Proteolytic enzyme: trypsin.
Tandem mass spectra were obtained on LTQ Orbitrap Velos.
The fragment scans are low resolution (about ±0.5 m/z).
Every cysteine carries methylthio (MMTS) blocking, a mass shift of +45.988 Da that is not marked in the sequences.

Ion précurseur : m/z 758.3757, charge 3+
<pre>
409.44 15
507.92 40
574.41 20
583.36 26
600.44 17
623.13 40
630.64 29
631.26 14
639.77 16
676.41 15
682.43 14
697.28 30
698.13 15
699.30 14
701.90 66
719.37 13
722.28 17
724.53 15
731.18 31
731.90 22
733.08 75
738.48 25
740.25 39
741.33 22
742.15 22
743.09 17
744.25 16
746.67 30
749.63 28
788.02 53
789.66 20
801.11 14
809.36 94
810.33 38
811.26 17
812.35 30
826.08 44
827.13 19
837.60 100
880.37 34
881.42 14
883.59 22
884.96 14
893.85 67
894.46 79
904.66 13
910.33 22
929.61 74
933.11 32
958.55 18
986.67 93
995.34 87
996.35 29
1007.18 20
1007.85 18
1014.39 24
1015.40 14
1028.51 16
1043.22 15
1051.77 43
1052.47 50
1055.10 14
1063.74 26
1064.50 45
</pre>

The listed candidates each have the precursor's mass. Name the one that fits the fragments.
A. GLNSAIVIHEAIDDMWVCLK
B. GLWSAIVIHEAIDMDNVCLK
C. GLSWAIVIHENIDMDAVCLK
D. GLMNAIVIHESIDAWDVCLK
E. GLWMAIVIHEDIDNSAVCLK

D, GLMNAIVIHESIDAWDVCLK. Matched b and y fragment ions: 11 for A, 10 for B, 9 for C, 25 for D and 11 for E.

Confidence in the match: high
Ion assignments: 837.60 [y14++], 809.36 [y6], 986.67 [y17++], 995.34 [y8], 733.08 [b14++], 929.61 [y16++], 893.85 [y15++], 701.90 [y18+++], 788.02 [y13++], 1052.47 [y18++], 1064.50 [b19++], 826.08 [b15++], 623.13 [y5], 810.33 [y6 isotope], 880.37 [y7], 933.11 [b17++], 731.18 [y12++], 697.28 [b13++], 812.35 [b8], 996.35 [y8 isotope], 583.36 [b11++], 883.59 [b16++], 639.77 [b12++], 881.42 [y7 isotope]